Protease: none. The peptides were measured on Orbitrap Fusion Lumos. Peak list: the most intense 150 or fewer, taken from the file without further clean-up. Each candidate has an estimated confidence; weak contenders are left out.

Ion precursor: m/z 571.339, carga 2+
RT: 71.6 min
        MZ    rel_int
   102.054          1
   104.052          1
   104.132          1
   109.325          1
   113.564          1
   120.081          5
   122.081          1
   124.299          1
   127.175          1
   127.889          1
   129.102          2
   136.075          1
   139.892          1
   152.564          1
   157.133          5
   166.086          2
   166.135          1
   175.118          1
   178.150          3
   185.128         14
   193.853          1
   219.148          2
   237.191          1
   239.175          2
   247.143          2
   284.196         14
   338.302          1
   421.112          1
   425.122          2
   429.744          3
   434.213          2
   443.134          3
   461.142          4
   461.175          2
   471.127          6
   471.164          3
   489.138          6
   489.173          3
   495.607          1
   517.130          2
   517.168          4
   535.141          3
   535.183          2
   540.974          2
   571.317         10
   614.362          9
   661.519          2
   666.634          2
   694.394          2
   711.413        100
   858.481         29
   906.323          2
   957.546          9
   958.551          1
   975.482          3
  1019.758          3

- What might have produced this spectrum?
  ALVFPPLTQR
Estimated confidence: almost certain, 99%

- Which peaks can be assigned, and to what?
  m/z 120.081: Imm-F
m/z 157.133: a2
m/z 175.118: y1
m/z 185.128: b2
m/z 219.148: int. VF-CO
m/z 247.143: int. VF
m/z 284.196: b3
m/z 429.744: y7²⁺
m/z 614.362: y5
m/z 711.413: y6
m/z 858.481: y7
m/z 957.546: y8
m/z 958.551: y8 iso1

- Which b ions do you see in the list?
  b2 and b3.

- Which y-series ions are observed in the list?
  y1, y5, y6, y7 and y8.

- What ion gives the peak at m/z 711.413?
  m/z 711.413 is identified as y6, representing the last 6 residues (PPLTQR), charge 1+.

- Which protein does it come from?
  GPI-anchor transamidase component GPAA1 (GPAA1, O43292), residues 38 to 47.